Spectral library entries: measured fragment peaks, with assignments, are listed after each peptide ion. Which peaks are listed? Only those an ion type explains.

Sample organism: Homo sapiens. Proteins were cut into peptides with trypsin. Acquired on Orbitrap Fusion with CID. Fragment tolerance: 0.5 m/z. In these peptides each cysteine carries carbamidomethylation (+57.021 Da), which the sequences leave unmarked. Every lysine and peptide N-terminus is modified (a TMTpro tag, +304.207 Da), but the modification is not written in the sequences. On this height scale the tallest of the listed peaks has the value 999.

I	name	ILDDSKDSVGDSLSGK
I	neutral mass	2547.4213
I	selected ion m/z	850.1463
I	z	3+
mass;intensity;Ion
418.3;180;b1
508.3;123;y2
595.4;149;y3
596.4;59;y3 isotope
646.5;331;b3
647.5;74;b3 isotope
698.6;935;b7++
708.4;69;y4
741.8;185;b8++
761.5;400;b4
762.6;105;b4 isotope
777.6;151;y5-H2O
791.7;509;b9++
795.5;830;y5
796.4;208;y5 isotope
820.0;92;b10++
868.5;131;b11-H2O++
877.8;999;b11++
894.7;724;y12++
921.3;251;b12++
952.4;592;y13++
967.6;261;y7
968.6;277;b13-H2O++
977.8;249;b13++
1000.8;165;y14-H2O++
1010.0;194;y14++
1021.2;177;b14++
1066.4;394;y15++
1153.7;314;y9
1154.7;192;y9 isotope
1268.7;83;y10
END
Conf.: 0.99

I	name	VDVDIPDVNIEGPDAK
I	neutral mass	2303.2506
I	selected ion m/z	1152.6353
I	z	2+
mass;intensity;Ion
376.3;22;a1
404.3;59;b1
451.3;129;y1
452.3;26;y1 isotope
519.3;259;b2
520.2;83;b2 isotope
522.3;388;y2
523.3;103;y2 isotope
618.4;63;b3
733.4;999;b4
773.5;23;y5-H2O
791.5;455;y5
792.5;192;y5 isotope
818.6;92;a5
846.5;811;b5
847.5;539;b5 isotope
902.6;120;y6-H2O
920.5;225;y6
921.5;130;y6 isotope
1033.7;91;y7
1034.6;62;y7 isotope
1058.6;423;b7
1059.6;111;b7 isotope
1130.6;79;y8-NH3
1131.6;50;y8-NH3 isotope
1143.9;97;parent-H2O++
1157.8;73;b8
1158.9;17;b8 isotope
1229.7;32;y9-NH3
1246.7;328;y9
1247.7;193;y9 isotope
1271.7;72;b9
1361.7;22;y10
1384.8;114;b10
1458.8;991;y11
1459.8;841;y11 isotope
1513.9;402;b11
1514.9;221;b11 isotope
1554.8;44;y12-NH3
1570.8;47;b12
1571.9;366;y12
1686.9;47;y13
1687.9;56;y13 isotope
1765.9;32;b14-NH3
1783.1;102;b14
1783.9;139;b14 isotope
1853.9;63;b15
1884.0;24;y15-NH3
1901.0;80;y15
1902.0;48;y15 isotope
END
Conf.: 0.99

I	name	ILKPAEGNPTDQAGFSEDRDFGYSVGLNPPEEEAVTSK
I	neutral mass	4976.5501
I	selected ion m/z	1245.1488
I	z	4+
mass;intensity;Ion
451.3;72;y1
538.4;59;y2
639.5;141;y3
696.1;402;y10++
738.6;68;y4
873.2;243;b11++
938.7;61;y6
963.9;66;b3
1121.4;111;b26+++
1158.8;112;b27+++
1197.0;999;b28+++ or y8
1293.8;84;y9
1294.9;60;y9 isotope
1307.8;67;y21++
1390.9;394;y10
1391.9;169;y10 isotope
1414.5;258;b34+++
1432.1;40;b8
1449.5;37;b21++
1504.8;60;y11
1505.8;44;y11 isotope
1608.6;198;y27-H2O++
1617.7;98;y27++ or y12
1737.8;160;b27++
1794.8;680;b28++
END
Conf.: 0.99

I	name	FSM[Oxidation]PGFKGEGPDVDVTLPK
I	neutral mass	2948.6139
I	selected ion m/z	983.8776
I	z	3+
mass;intensity;Ion
451.3;103;y1
548.4;999;y2
549.4;161;y2 isotope
661.5;121;y3
686.4;133;b3
710.4;108;b7++
762.6;209;y4
763.5;51;y4 isotope
803.6;290;b9++
832.0;96;b10++
861.6;325;y5
862.7;84;y5 isotope
938.2;563;b12++
1044.9;428;b14++
1075.7;241;y7
1076.7;88;y7 isotope
1094.8;366;b15++
1132.9;437;y16++
1145.3;306;b16++
1192.8;389;b17-H2O++
1201.6;404;b17++
1249.9;106;y18++
1344.8;161;y10
1345.8;74;y10 isotope
END
Conf.: 0.99

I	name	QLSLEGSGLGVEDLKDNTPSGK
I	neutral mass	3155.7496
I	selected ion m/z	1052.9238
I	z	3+
mass;intensity;Ion
451.3;254;y1
633.3;212;b3
692.5;696;y4
784.7;635;y9++
842.3;242;y10++ or y19+++
875.5;294;b5
907.4;851;y6
932.5;293;b6
1019.5;291;b7
1022.7;480;y7
1125.9;811;b16++
1141.8;418;y17++
1183.0;301;b17++
1189.8;278;b9
1206.5;293;y18++
1233.5;999;b18++
1306.7;358;y20++
1325.6;296;b20++
1345.9;198;b11
1590.0;264;b13
1591.0;284;b13 isotope
END
Conf.: 0.99